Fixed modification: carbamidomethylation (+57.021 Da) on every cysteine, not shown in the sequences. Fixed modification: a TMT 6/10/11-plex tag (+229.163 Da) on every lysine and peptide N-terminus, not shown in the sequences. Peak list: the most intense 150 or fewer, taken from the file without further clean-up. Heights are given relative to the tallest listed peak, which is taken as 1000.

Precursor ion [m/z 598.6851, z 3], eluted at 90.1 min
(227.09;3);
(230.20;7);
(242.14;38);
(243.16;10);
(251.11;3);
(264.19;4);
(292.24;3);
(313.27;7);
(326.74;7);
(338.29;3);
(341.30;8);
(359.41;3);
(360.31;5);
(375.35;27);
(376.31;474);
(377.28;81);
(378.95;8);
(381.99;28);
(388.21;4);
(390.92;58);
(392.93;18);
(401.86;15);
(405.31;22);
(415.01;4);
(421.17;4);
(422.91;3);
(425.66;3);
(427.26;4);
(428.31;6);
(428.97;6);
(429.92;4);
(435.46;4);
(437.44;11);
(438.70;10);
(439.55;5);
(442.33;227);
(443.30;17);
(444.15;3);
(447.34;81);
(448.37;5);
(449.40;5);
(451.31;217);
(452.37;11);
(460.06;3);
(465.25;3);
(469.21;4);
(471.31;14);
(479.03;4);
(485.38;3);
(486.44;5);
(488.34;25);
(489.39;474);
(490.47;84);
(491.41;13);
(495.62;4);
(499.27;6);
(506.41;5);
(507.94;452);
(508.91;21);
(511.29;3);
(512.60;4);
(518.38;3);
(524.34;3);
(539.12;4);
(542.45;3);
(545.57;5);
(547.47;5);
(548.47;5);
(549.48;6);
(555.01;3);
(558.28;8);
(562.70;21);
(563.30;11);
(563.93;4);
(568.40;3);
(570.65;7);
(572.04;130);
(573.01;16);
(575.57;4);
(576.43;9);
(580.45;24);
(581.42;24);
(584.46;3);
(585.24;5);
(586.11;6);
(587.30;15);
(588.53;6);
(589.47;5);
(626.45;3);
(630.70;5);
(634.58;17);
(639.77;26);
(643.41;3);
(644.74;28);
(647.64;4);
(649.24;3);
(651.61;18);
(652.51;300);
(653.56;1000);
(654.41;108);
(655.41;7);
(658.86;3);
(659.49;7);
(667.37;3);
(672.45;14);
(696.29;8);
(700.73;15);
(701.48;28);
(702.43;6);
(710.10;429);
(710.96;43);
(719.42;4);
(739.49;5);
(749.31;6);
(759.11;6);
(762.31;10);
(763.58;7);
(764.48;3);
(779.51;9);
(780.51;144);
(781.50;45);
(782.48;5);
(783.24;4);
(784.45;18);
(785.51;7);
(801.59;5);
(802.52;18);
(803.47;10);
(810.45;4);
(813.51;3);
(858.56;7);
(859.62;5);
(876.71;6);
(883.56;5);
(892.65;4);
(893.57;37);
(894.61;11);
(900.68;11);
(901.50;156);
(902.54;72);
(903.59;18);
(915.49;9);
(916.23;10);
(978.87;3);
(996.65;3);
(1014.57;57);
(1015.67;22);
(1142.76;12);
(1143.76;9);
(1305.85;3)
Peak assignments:
ion	m/z
y1	376.31
y2	489.39
y3	652.51
y4	780.51
y4^2+	390.92
y5	893.57
y5^2+	447.34
b4	701.48
b6	901.50
b6^2+	451.31
b7	1014.57
b7^2+	507.94
b8^2+	572.04
b9^2+	653.56
b10^2+	710.10
b6-H2O^2+ or b2-H2O	442.33
y1 iso1	377.28
y2 iso1	490.47
b4 iso1	702.43
y4 iso1	781.50
y5 iso1	894.61
b6 iso1	902.54
b7 iso1	1015.67
Candidate peptides:
1. DDLQTVIQYLK (99%)
Formula: C76[13C]8H138N16[15N]2O24
Calculated mass: 1793.0340 Da
Precursor error: -0.3 ppm
Bond coverage: 6 of 10
Source protein: Nucleotide-binding protein Synpcc7942_0865 (Synpcc7942_0865, Q31PX4)
Location: 139-149
Observed mass: 1793.033 Da
Order taken from the database: D1-Q4, T5-V6

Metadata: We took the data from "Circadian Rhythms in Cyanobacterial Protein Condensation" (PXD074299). Sampled organism(s): Synechococcus elongatus PCC 7942 = FACHB-805. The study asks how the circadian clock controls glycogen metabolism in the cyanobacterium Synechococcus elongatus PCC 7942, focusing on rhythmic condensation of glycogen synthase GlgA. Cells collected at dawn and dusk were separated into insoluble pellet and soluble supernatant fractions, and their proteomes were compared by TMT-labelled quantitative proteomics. Sample details: strain: PCC 7942; time: dawn; extract: soluble supernatant fraction. Proteolytic enzyme: trypsin. Measured on Orbitrap Fusion Lumos (CID). Fragments were measured at unit resolution, so match them within 0.5 m/z.